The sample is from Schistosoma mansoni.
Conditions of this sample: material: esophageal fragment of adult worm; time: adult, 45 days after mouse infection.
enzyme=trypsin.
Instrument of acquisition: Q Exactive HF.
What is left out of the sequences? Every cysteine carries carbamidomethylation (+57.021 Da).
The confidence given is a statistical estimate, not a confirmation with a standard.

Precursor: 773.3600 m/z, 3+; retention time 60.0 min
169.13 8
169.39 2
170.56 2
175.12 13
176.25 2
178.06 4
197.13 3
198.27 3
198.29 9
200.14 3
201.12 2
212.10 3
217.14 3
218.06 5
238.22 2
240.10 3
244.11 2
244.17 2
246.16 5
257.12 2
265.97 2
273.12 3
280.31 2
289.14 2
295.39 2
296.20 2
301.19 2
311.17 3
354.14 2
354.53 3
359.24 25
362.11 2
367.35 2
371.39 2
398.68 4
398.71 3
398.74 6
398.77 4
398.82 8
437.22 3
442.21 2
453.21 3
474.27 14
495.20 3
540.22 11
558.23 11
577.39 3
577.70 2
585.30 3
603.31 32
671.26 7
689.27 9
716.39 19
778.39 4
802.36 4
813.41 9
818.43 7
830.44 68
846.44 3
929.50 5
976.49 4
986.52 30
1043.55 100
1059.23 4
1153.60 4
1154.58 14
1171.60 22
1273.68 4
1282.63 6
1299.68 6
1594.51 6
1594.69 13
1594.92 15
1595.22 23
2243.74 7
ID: SCGGPVMIGCQQGGVNIEDIAR - 99%
Modifications: only the fixed ones
Precursor error: -1.4 ppm
Matched intensity: 68%
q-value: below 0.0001
From protein: Succinate--CoA ligase [ADP-forming] subunit beta, mitochondrial (A0A3Q0KS94)
Order not fixed by the main ion series: S1-G4, P5-V6, G9-Q11
Peaks accounted for: y1 = 175.12, int PV = 197.13, int GGP = 212.10, int CG = 218.06, y2 = 246.16, int QQ = 257.12, int GGPV = 311.17, y3 = 359.24, b4 = 362.11, y4 = 474.27, b6-H2O = 540.22, b6 = 558.23, y5-H2O = 585.30, y5 = 603.31, b7-H2O = 671.26, b7 = 689.27, y6 = 716.39, b8 = 802.36, y7-NH3 = 813.41, y7 = 830.44, y8 = 929.50, y9 = 986.52, y10 = 1043.55, y11-H2O = 1153.60, y11-NH3 = 1154.58, y11 = 1171.60, y12-NH3 = 1282.63